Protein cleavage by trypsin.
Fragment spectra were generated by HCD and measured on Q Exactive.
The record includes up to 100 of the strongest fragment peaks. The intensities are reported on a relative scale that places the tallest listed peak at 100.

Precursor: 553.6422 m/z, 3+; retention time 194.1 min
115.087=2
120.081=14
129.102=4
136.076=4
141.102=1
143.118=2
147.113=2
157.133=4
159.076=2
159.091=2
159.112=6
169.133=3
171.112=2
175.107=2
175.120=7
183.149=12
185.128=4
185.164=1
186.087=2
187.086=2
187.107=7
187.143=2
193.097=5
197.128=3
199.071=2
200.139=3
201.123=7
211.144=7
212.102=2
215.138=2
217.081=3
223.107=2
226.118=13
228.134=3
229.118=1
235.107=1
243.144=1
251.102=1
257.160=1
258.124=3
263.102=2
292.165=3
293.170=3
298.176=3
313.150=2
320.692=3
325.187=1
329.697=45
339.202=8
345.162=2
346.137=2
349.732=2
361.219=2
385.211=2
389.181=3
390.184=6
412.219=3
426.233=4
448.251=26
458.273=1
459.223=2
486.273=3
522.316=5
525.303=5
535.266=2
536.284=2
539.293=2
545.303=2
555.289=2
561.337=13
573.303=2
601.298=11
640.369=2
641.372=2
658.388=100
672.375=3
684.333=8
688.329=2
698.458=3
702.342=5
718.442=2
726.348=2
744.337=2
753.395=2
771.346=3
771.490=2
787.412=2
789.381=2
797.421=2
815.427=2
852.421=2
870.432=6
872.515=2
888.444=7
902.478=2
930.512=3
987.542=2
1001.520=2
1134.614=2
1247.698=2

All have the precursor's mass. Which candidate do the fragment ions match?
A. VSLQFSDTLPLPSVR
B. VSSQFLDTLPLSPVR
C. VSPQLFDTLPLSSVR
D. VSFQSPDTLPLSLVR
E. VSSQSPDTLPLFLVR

VSPQLFDTLPLSSVR, option C. How many b and y ions does each candidate match? 4 for A, 3 for B, 16 for C, 2 for D and 2 for E.

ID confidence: almost certain
Fragment ions: 120.081 (imm F); 159.112 (a2); 175.120 (y1); 183.149 (internal LP-CO); 187.107 (b2); 187.143 (internal TL-CO); 197.128 (internal TL-H2O); 199.071 (internal DT-H2O); 201.123 (internal LS); 211.144 (internal LP); 215.138 (internal TL); 217.081 (internal DT); 226.118 (internal PQ); 235.107 (internal FD-CO); 257.160 (y2-NH3); 263.102 (internal FD); 298.176 (internal PLS); 313.150 (internal SPQ); 320.692 (y6-H2O^2); 329.697 (y6^2); 339.202 (internal PQL); 361.219 (y3); 385.211 (internal PLSS); 412.219 (b4); 426.233 (internal SPQL); 448.251 (y4); 486.273 (internal PQLF); 525.303 (b5); 561.337 (y5); 601.298 (internal PQLFD); 658.388 (y6); 672.375 (b6); 702.342 (internal PQLFDT); 870.432 (b8-H2O); 872.515 (y8); 888.444 (b8); 987.542 (y9); 1001.520 (b9); 1134.614 (y10); 1247.698 (y11)